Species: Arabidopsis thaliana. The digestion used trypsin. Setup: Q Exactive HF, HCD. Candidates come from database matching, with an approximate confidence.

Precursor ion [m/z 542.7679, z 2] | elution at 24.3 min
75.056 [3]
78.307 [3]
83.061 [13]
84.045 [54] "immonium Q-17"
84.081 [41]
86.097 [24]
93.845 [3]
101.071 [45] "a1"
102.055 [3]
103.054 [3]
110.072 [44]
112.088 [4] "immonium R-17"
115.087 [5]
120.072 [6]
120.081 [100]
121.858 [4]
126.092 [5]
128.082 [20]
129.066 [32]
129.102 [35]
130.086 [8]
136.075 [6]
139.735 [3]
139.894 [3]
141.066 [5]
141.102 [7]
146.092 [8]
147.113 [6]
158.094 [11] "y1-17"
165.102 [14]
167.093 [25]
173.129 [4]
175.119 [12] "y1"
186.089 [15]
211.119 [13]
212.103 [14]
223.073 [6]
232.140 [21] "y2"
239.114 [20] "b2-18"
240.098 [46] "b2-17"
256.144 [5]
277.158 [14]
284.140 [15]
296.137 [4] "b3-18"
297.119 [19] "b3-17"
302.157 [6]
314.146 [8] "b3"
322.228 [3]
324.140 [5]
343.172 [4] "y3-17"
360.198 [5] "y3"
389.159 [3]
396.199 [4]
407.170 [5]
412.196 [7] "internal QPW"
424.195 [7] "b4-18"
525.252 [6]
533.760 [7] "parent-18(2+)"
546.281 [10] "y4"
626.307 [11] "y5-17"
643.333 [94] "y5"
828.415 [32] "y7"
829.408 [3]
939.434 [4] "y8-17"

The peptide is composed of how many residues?
Peptide length = 9 residues.

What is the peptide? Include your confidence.
QQGQPWQGR (0.99)

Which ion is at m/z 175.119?
The annotation at m/z 175.119 is y1, which stands for the last residue (R), charge 1+.

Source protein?
12S seed storage protein CRC (CRC, Q96318), residues 127 to 135 (other genes whose proteins hold it: 2).